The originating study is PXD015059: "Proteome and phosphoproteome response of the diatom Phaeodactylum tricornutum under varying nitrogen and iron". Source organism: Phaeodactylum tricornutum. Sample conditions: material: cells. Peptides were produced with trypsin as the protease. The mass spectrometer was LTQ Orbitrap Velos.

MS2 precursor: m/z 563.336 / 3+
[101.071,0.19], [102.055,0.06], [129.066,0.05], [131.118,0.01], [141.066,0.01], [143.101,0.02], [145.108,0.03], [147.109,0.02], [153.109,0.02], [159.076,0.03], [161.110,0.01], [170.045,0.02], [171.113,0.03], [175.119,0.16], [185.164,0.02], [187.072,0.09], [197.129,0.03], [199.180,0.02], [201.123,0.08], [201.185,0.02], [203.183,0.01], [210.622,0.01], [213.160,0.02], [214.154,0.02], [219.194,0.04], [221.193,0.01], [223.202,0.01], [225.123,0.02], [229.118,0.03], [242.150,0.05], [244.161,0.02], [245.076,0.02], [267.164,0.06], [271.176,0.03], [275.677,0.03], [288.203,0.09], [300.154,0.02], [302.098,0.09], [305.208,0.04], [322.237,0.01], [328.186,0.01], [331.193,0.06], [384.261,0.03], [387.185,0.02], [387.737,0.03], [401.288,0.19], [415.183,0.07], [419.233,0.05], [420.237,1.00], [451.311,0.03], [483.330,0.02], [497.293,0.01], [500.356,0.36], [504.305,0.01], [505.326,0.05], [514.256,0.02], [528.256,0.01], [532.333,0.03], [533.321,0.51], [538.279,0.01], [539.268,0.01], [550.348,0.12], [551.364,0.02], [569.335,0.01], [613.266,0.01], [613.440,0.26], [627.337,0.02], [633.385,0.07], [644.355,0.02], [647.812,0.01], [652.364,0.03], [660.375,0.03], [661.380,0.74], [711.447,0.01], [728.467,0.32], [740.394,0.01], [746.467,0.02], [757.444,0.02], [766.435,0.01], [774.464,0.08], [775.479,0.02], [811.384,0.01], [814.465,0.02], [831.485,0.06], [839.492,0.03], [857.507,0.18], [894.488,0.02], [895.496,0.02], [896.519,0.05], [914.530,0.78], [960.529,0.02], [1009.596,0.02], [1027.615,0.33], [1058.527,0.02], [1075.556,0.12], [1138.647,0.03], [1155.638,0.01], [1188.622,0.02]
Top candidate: [iTRAQ8plex]-DIQLGEDIVLLR (confidence 99%)
Calculated monoisotopic mass: 1686.9823 Da | Backbone bonds with an ion: 11 of 11 | From protein: glutamate--tRNA ligase (GluRS_1, B7FQ83) | Residues: 377-388 | Protein's organism: Phaeodactylum tricornutum
Annotation: Imm-Q = 101.071, Imm-E = 102.055, internal-GE-CO = 159.076, internal-LG = 171.113, y1 = 175.119, internal-IV-CO = 185.164, internal-GE = 187.072, internal-DI-CO = 201.123, internal-IV = 213.160, internal-IQ-CO = 214.154, internal-DI = 229.118, internal-IQ = 242.150, internal-ED = 245.076, y2-NH3 = 271.176, y2 = 288.203, internal-LGE = 300.154, internal-GED = 302.098, internal-DIV = 328.186, y3-NH3 = 384.261, y3 = 401.288, internal-LGED = 415.183, b1 = 420.237, y4-NH3 = 483.330, y4 = 500.356, a2 = 505.326, b2 = 533.321, y10-H2O 2+ = 569.335, y5 = 613.440, a3 = 633.385, b3-NH3 = 644.355, b3 = 661.380, y6-NH3 = 711.447, y6 = 728.467, a4 = 746.467, b4-NH3 = 757.444, b4 = 774.464, b5-NH3 = 814.465, b5 = 831.485, y7-H2O = 839.492, y7 = 857.507, y8-H2O = 896.519, y8 = 914.530, b6 = 960.529, y9-H2O = 1009.596, y9 = 1027.615, b7-NH3 = 1058.527, b7 = 1075.556, y10-NH3 = 1138.647